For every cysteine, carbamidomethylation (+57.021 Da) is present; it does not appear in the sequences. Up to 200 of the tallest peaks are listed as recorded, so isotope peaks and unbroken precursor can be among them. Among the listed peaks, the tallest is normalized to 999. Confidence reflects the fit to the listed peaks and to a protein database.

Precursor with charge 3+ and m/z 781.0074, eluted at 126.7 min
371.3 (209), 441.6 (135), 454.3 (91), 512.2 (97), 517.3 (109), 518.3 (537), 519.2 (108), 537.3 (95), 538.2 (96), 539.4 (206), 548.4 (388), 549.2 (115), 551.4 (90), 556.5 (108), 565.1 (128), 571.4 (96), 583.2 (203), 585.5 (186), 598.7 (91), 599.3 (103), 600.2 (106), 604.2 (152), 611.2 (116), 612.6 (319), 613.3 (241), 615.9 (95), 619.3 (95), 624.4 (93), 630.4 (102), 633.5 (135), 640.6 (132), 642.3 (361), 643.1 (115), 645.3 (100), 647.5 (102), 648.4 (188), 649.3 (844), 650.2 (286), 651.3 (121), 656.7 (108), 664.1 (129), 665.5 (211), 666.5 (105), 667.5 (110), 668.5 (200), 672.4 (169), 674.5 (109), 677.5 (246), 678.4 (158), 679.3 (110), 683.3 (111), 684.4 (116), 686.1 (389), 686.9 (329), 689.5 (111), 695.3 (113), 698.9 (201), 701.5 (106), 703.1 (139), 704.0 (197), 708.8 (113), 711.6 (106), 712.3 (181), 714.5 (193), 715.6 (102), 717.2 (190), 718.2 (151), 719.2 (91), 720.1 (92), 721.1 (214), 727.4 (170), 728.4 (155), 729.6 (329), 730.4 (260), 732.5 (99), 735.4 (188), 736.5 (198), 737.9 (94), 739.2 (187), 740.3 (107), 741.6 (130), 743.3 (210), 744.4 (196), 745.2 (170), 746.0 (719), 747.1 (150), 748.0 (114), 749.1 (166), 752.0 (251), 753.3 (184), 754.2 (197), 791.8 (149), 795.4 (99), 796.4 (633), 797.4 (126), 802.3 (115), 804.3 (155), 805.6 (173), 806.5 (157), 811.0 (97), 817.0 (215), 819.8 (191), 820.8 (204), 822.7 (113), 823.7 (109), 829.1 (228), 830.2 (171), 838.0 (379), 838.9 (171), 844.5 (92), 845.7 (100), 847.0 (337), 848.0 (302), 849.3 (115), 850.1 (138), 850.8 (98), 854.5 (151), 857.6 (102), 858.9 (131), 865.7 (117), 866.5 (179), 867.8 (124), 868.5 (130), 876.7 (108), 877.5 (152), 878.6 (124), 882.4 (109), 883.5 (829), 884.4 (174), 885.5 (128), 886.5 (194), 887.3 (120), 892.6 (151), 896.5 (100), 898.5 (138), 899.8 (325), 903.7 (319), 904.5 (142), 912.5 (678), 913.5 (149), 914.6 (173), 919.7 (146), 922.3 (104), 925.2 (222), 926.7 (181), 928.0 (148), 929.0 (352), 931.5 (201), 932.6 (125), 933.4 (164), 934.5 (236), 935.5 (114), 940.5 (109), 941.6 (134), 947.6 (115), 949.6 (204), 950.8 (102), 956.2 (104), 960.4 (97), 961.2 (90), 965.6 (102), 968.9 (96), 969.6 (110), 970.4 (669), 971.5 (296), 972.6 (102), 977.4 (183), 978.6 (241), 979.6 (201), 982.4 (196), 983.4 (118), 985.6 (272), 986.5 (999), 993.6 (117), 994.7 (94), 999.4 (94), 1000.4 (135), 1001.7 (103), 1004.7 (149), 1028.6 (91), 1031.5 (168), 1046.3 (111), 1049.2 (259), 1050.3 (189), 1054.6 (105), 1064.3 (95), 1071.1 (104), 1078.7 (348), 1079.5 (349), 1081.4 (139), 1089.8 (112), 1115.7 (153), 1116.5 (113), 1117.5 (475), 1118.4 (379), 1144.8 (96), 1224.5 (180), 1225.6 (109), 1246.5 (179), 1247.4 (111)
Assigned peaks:
| m/z | ion |
|---|---|
| 649.3 | y4 |
| 883.5 | y6 |
| 912.5 | b16 2+ |
| 970.4 | y7 |
| 796.4 | y5 |
| 518.3 | y3 |
| 1117.5 | y8 |
| 548.4 | b10 2+ |
| 1118.4 | y8 isotope |
| 838.0 | b15-H2O 2+ |
| 642.3 | b6 |
| 1078.7 | b18 2+ |
| 847.0 | b15 2+ |
| 612.6 | b11 2+ |
| 971.5 | y7 isotope |
| 650.2 | y4 isotope |
| 371.3 | y2 |
| 982.4 | b9 |
| 1224.5 | b11 |
| 1246.5 | y9 |
| 884.4 | y6 isotope |
| 797.4 | y5 isotope |
| 983.4 | b9 isotope |
| 643.1 | b6 isotope |
| 1247.4 | y9 isotope |
| 1225.6 | b11 isotope |
| 519.2 | y3 isotope |
Candidates, best first: {"GHSACEPENLEFSSFMFWR[Label:13C(6)15N(4)]": 0.99}
Elemental formula: C98[13C]6H143N23[15N]4O31S2 | Calculated mass: 2339.9967 Da | Cleavages seen: 11 of 18 | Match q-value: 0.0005 | Protein match: RNA-binding protein NOB1 (NOB1, Q9ULX3) | Position in protein: 143-161 | Neutral mass: 2340.000 Da

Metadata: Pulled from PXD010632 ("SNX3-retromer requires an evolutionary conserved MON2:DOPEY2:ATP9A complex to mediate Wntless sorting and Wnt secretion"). Species sampled: Homo sapiens. Experimental condition: strain: RPE-1; material: cell lysate; extract: GFP nanotrap immunoprecipitation; silac channels: GFP (light), GFP-SNX3 (medium), GFP-SNX12 (heavy). Protein digestion was performed with trypsin. Fragment spectra were generated by CID and measured on LTQ Orbitrap Velos. Fragment m/z values are accurate only to about 0.5.